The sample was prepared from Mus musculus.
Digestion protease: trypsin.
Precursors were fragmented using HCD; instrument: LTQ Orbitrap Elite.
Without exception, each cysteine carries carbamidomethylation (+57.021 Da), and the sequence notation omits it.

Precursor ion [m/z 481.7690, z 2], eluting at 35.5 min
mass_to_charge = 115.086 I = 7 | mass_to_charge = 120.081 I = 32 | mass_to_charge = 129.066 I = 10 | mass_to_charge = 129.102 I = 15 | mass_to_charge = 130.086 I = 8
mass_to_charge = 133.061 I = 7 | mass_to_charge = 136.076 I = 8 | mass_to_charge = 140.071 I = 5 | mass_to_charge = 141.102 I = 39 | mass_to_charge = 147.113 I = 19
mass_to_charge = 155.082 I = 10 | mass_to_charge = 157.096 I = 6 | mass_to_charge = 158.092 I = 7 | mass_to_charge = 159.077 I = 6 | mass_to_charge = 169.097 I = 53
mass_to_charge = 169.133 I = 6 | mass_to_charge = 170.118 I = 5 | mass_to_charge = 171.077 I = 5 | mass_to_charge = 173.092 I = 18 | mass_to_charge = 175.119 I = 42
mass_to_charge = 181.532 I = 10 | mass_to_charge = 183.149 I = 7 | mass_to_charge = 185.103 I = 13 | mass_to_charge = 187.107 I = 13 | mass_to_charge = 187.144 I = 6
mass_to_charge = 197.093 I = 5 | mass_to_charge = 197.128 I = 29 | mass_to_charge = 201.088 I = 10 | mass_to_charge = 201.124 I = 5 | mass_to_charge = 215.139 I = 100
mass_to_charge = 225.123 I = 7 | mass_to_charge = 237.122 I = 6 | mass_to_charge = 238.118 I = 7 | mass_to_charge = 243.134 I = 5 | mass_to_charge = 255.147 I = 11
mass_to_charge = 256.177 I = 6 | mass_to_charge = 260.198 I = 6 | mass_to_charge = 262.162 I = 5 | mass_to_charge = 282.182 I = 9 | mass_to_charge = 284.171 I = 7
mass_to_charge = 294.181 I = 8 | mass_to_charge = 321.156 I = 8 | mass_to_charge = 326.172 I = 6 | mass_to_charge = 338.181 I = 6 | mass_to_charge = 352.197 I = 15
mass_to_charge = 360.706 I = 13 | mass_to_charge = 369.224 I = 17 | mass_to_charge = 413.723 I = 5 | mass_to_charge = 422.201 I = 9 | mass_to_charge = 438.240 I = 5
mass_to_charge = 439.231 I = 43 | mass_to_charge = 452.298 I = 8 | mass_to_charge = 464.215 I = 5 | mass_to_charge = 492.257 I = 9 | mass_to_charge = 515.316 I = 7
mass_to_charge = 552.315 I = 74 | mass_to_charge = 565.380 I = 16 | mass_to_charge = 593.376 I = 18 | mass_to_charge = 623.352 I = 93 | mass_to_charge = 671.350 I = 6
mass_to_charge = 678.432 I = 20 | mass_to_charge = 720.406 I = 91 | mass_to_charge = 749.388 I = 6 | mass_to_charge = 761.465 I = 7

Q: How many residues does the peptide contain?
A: Residue count: 8.

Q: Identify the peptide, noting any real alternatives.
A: EIPAITYR
Assignment confidence: 0.99
Lower-ranked matches: none found

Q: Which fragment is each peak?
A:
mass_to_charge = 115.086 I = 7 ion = unknown | mass_to_charge = 120.081 I = 32 ion = unknown | mass_to_charge = 129.066 I = 10 ion = unknown | mass_to_charge = 129.102 I = 15 ion = unknown | mass_to_charge = 130.086 I = 8 ion = unknown
mass_to_charge = 133.061 I = 7 ion = unknown | mass_to_charge = 136.076 I = 8 ion = imm. Y | mass_to_charge = 140.071 I = 5 ion = unknown | mass_to_charge = 141.102 I = 39 ion = int PA-CO | mass_to_charge = 147.113 I = 19 ion = unknown
mass_to_charge = 155.082 I = 10 ion = unknown | mass_to_charge = 157.096 I = 6 ion = unknown | mass_to_charge = 158.092 I = 7 ion = y1-NH3 | mass_to_charge = 159.077 I = 6 ion = unknown | mass_to_charge = 169.097 I = 53 ion = int PA
mass_to_charge = 169.133 I = 6 ion = unknown | mass_to_charge = 170.118 I = 5 ion = unknown | mass_to_charge = 171.077 I = 5 ion = unknown | mass_to_charge = 173.092 I = 18 ion = unknown | mass_to_charge = 175.119 I = 42 ion = y1
mass_to_charge = 181.532 I = 10 ion = unknown | mass_to_charge = 183.149 I = 7 ion = unknown | mass_to_charge = 185.103 I = 13 ion = unknown | mass_to_charge = 187.107 I = 13 ion = unknown | mass_to_charge = 187.144 I = 6 ion = unknown
mass_to_charge = 197.093 I = 5 ion = unknown | mass_to_charge = 197.128 I = 29 ion = unknown | mass_to_charge = 201.088 I = 10 ion = unknown | mass_to_charge = 201.124 I = 5 ion = unknown | mass_to_charge = 215.139 I = 100 ion = a2
mass_to_charge = 225.123 I = 7 ion = b2-H2O | mass_to_charge = 237.122 I = 6 ion = unknown | mass_to_charge = 238.118 I = 7 ion = unknown | mass_to_charge = 243.134 I = 5 ion = b2 | mass_to_charge = 255.147 I = 11 ion = unknown
mass_to_charge = 256.177 I = 6 ion = unknown | mass_to_charge = 260.198 I = 6 ion = unknown | mass_to_charge = 262.162 I = 5 ion = unknown | mass_to_charge = 282.182 I = 9 ion = int IPA | mass_to_charge = 284.171 I = 7 ion = unknown
mass_to_charge = 294.181 I = 8 ion = unknown | mass_to_charge = 321.156 I = 8 ion = y2-NH3 | mass_to_charge = 326.172 I = 6 ion = unknown | mass_to_charge = 338.181 I = 6 ion = y2 | mass_to_charge = 352.197 I = 15 ion = unknown
mass_to_charge = 360.706 I = 13 ion = y6²⁺ | mass_to_charge = 369.224 I = 17 ion = unknown | mass_to_charge = 413.723 I = 5 ion = unknown | mass_to_charge = 422.201 I = 9 ion = y3-NH3 | mass_to_charge = 438.240 I = 5 ion = unknown
mass_to_charge = 439.231 I = 43 ion = y3 | mass_to_charge = 452.298 I = 8 ion = unknown | mass_to_charge = 464.215 I = 5 ion = unknown | mass_to_charge = 492.257 I = 9 ion = unknown | mass_to_charge = 515.316 I = 7 ion = unknown
mass_to_charge = 552.315 I = 74 ion = y4 | mass_to_charge = 565.380 I = 16 ion = unknown | mass_to_charge = 593.376 I = 18 ion = unknown | mass_to_charge = 623.352 I = 93 ion = y5 | mass_to_charge = 671.350 I = 6 ion = unknown
mass_to_charge = 678.432 I = 20 ion = unknown | mass_to_charge = 720.406 I = 91 ion = y6 | mass_to_charge = 749.388 I = 6 ion = unknown | mass_to_charge = 761.465 I = 7 ion = unknown

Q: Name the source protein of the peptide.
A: Sushi, von Willebrand factor type A, EGF and pentraxin domain-containing protein 1 (Svep1, A2AVA0), residues 157 to 164.

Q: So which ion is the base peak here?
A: Peak m/z 215.139 -> a2: the first 2 residues (EI), charge 1+, minus CO.